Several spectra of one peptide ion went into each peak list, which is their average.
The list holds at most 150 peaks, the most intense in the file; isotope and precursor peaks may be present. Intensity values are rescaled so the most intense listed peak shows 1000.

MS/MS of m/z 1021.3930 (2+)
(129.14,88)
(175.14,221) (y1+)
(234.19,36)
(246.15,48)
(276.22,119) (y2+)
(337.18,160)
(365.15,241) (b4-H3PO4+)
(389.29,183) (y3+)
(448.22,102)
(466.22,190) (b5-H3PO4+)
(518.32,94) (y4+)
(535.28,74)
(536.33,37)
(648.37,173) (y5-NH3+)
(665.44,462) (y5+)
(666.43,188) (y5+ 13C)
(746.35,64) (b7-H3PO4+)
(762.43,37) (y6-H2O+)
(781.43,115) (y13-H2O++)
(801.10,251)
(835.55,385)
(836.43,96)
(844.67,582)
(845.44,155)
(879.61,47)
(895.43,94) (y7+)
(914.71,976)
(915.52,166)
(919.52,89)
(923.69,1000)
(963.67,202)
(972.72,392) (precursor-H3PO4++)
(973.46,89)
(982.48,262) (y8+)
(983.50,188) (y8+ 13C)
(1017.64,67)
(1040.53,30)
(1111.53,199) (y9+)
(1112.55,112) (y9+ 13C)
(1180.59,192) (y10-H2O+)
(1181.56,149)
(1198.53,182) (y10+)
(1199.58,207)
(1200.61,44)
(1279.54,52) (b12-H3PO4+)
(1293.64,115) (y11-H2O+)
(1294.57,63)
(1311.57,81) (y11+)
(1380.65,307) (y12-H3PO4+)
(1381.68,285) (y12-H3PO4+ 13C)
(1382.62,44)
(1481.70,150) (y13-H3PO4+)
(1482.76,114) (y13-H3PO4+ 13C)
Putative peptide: S(ph)ASHTS(ph)LSESDDFELTR (possible, 40%); or SAS(ph)HTS(ph)LSESDDFELTR (unlikely, 25%); or SAS(ph)HT(ph)SLSESDDFELTR (unlikely, 10%); or S(ph)ASHT(ph)SLSESDDFELTR (unlikely, 5%); or another sequence or form (unlikely, 20%)
Localization is not certain.

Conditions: The sample was prepared from Zea mays. For these spectra the fragmentation method was HCD. The fragment scans are low resolution (about ±0.5 m/z).